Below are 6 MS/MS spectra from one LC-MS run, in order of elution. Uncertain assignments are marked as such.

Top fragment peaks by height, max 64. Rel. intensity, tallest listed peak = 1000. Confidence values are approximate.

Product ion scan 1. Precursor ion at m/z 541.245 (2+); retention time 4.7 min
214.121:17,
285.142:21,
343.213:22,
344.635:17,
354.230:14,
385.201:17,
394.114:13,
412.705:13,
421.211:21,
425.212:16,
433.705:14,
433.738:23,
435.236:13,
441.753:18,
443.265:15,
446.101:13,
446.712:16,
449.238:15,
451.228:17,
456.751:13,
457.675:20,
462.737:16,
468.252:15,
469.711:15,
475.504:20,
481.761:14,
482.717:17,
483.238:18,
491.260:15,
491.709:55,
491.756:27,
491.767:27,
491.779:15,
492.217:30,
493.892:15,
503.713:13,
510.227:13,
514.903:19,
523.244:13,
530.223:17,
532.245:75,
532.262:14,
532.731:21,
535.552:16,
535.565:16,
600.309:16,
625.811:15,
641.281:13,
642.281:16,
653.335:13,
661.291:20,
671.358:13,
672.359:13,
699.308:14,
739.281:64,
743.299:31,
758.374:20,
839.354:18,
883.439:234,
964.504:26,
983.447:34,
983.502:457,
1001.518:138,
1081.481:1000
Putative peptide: S(+79.97)RSAQEPAR (prob. 80%); alternatively SRS(+79.97)AQEPAR (prob. 10%)
Organism: Homo sapiens
Neutral mass: 1080.475 Da
Identified fragments for the leading candidate: prec 1081.481, prec-H2O++ 532.245, b6 739.281, y3 343.213, prec-NH3++ 532.731, y7 758.374, y5 600.309, y8-NH3++ 449.238, b3-NH3 394.114, y6-H2O 653.335, y6 671.358

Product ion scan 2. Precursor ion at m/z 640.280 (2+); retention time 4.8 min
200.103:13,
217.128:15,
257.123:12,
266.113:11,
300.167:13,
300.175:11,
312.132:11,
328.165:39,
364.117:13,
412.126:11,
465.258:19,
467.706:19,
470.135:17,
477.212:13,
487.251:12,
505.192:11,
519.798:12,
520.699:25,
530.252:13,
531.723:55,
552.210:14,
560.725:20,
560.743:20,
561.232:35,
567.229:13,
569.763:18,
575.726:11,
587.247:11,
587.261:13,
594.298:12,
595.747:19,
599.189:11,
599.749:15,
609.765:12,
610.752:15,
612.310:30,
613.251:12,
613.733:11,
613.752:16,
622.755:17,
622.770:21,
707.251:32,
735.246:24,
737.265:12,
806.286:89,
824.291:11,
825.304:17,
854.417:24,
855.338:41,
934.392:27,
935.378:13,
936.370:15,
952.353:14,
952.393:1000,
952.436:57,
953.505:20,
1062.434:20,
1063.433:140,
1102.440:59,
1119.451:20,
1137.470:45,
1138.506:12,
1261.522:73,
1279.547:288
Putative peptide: AAGQPY(+79.97)EQHAK (prob. 99%)
Organism: Homo sapiens
Neutral mass: 1278.545 Da
Residues the ladder does not order: E7-A10
Identified fragments: y7 952.393, prec 1279.547, y8-NH3 1063.433, PY(+79.97)EQHA internal 806.286, y8-H2O++ 531.723, y9 1137.470, y6 855.338, b4 328.165, y5 612.310, y7-H2O 934.392, PY(+79.97)EQH internal 735.246, y8-H2O 1062.434, y9-NH3++ 560.725, y9-H2O 1119.451, y10-H2O++ 595.747, y4-H2O 465.258, PY(+79.97)E internal 470.135, b3 200.103, y7-NH3 935.378, a4 300.167, b10++ 567.229, AGQ internal 257.123, y5-H2O 594.298

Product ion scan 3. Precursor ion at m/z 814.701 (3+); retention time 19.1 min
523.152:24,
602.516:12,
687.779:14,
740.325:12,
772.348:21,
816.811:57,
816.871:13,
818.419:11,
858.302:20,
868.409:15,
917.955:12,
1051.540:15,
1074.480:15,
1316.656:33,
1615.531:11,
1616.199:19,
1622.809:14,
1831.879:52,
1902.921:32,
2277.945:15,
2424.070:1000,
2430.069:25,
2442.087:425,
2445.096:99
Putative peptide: QPAY(+79.97)APTTTDHQPHPNYPAQK (prob. 60%)
Neutral mass: 2441.081 Da
Identified fragments: prec 2442.087, y16 1831.879, y11 1316.656, y17 1902.921, b4-NH3 523.152, b20-H2O 2277.945, y9 1051.540, b12-NH3++ 687.779

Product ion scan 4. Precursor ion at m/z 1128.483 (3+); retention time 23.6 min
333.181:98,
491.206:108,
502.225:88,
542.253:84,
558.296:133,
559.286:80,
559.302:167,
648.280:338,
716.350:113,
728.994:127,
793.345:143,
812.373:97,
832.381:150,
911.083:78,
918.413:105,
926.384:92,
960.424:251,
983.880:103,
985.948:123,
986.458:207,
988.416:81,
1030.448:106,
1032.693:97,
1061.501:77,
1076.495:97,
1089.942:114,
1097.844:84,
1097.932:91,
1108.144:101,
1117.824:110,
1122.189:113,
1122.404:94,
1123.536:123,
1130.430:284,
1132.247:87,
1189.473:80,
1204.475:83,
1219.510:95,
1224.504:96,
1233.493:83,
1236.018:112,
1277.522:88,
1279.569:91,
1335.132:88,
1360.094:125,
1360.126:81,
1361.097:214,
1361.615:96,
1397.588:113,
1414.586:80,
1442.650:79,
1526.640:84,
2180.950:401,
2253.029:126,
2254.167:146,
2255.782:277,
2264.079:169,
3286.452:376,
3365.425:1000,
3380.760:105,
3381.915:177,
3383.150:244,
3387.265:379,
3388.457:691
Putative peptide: REESPM(+15.99)DVDQPS(+79.97)PSAQDTQSIASDGTPQGEK (prob. 40%); alternatively REESPM(+15.99)DVDQPSPSAQDTQS(+79.97)IASDGTPQGEK (prob. 30%); alternatively REESPM(+15.99)DVDQPSPS(+79.97)AQDTQSIASDGTPQGEK (prob. 10%); alternatively REESPM(+15.99)DVDQPSPSAQDT(+79.97)QSIASDGTPQGEK (prob. 5%)
Organism: Homo sapiens
Neutral mass: 3382.427 Da
Identified fragments for the leading candidate: y21 2180.950, b8 960.424, y5 558.296, y7 716.350, y9 918.413, y3 333.181, b22-H2O++ 1224.504, b19++ 1097.932, b4 502.225, b22++ 1233.493, b21-NH3++ 1189.473

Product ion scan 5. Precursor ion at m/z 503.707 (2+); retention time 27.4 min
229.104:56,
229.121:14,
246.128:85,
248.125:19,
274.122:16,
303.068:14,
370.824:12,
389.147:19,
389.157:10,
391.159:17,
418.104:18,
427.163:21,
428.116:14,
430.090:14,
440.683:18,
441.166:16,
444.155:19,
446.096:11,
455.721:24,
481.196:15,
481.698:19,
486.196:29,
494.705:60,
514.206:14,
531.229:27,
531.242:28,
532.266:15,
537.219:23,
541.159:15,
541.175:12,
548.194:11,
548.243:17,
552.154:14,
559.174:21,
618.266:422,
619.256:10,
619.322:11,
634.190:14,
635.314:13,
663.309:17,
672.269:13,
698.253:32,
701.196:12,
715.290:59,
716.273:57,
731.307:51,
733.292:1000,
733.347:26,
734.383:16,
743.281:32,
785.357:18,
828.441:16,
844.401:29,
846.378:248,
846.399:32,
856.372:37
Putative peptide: C(+57.02)LDSY(+79.97)LR (prob. 99%)
Organism: Homo sapiens
Neutral mass: 1005.399 Da
Residues the ladder does not order: Y5-R7
Identified fragments: y5 733.292, y4 618.266, y6 846.378, a2 246.128, prec-H2O++ 494.705, y5-NH3 716.273, y3 531.229, b3 389.147, SY(+79.97)L internal 444.155, b2 274.122, y3-NH3 514.206, b5-H2O 701.196, DSY(+79.97) internal 446.096

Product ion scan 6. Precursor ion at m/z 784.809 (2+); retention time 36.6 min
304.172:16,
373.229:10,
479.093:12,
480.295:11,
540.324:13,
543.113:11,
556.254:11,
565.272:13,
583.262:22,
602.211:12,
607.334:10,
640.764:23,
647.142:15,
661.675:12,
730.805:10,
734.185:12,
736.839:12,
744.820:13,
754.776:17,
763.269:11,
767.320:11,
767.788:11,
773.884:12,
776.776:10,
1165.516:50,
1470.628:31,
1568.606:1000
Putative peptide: (+42.01)-MDDY(+79.97)SLDEFRR (prob. 90%)
Organism: Homo sapiens
Neutral mass: 1567.603 Da
Residues the ladder does not order: M1-D2, L6-D7, E8-R11
Identified fragments: y8 1165.516, y9++ 640.764, y8++ 583.262, b4 647.142, b5 734.185, y4 607.334

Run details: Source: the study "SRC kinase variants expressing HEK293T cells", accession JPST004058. The sample was sourced from Homo sapiens. Recorded for this sample: strain: HEK293T; material: cell lysate; extract: TiO2 phosphopeptide enrichment. Proteolysis: trypsin.